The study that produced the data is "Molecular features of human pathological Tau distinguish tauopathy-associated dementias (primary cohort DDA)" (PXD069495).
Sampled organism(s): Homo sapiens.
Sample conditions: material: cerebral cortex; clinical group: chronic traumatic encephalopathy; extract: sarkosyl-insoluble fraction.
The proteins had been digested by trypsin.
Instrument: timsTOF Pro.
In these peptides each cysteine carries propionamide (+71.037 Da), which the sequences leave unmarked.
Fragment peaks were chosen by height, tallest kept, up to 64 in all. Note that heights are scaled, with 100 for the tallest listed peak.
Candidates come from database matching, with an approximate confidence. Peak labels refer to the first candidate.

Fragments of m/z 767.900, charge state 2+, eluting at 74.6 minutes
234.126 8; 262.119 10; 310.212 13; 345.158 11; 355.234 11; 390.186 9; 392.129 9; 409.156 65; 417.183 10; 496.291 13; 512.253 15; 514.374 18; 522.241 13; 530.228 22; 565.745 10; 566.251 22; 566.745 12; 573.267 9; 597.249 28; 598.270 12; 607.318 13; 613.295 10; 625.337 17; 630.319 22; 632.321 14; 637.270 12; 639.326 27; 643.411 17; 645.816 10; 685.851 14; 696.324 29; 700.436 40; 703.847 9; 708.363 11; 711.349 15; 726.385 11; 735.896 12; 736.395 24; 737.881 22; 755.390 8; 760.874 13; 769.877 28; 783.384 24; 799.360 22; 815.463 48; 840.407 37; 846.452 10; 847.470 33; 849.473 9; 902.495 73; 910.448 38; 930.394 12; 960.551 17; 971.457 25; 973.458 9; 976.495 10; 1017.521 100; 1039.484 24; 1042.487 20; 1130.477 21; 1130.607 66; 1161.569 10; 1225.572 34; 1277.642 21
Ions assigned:
597.249	y4
696.324	y5 +V
910.448	y7 +TI
1039.484	y8 +E
1225.572	y9 +W
613.295	y9++
711.349	y11++ +PV
310.212	b3 +LPV
496.291	b4 +W
625.337	b5 +E
726.385	b6 +T
632.321	y5-CH4SO
846.452	y7-CH4SO
1161.569	y9-CH4SO
607.318	b5-H2O
708.363	b6-H2O
735.896	p-CH4SO++
Best hit: LPVWETIVCTM(+15.99)R, probability 99%
Modified residues: oxidation on M11; Molecular formula: C68H111N17O19S2; Theoretical neutral mass: 1533.7684 Da; Matched intensity: 22%; Cleavages seen: 7 of 11; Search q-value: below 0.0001; Protein match: AH receptor-interacting protein (AIP, O00170); Location: 70-81; Measured neutral mass: 1533.785 Da